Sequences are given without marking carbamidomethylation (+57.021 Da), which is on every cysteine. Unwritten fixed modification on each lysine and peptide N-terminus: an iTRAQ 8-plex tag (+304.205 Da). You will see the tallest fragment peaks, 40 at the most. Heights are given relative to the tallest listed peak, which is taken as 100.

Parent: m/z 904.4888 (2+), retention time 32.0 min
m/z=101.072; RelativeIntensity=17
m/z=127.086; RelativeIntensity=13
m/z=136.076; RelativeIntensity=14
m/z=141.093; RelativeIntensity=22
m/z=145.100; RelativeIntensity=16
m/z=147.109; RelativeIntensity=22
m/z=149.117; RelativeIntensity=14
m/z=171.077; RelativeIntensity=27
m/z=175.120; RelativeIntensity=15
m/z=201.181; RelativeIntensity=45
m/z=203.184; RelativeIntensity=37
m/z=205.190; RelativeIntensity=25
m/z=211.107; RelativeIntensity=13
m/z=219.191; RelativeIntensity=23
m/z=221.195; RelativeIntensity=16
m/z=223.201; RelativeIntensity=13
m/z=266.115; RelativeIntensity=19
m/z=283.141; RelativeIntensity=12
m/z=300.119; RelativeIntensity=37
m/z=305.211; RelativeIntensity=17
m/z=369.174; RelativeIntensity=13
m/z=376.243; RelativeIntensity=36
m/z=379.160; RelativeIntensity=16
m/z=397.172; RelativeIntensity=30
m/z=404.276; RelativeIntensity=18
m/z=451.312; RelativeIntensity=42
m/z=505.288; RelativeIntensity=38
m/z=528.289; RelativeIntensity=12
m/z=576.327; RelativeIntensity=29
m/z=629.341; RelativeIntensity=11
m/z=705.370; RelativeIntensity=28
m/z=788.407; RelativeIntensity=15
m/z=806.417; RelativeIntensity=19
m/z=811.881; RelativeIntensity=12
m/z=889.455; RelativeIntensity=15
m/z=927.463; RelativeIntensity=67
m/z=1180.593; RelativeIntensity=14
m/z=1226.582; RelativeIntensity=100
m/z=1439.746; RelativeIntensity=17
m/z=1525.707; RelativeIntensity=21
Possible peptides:
1) AEAETM[+15.9949]YQIK [very high]
Modified residues: oxidation on M6 | Molecular formula: C65[13C]14H130N18[15N]2O25S | Monoisotopic mass: 1806.9647 Da | Explained intensity: 38% | Bonds covered: 6 of 9 | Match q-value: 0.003 | Order not fixed by the main ion series: M6-I9
Identified fragments: 101.072 is Imm-Q, 136.076 is Imm-Y, 305.211 is tag ion, 376.243 is b1, 451.312 is y1, 505.288 is b2, 576.327 is b3, 705.370 is b4, 788.407 is b5-H2O, 806.417 is b5, 889.455 is b6-CH4SO, 1226.582 is b8-H2O

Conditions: The sample material stems from Capra hircus. The study compares ovarian protein abundance between prepubertal and pubertal goats of an indigenous breed to find proteins linked to puberty onset. Left ovaries from three prepubertal and three pubertal goats were labelled with iTRAQ, pooled and analysed together by LC-MS/MS. Experimental condition: strain: Anhui white goat; material: ovary; itraq mix: prepubertal and pubertal ovaries. The enzyme used for digestion was trypsin. Instrument of acquisition: Q Exactive HF.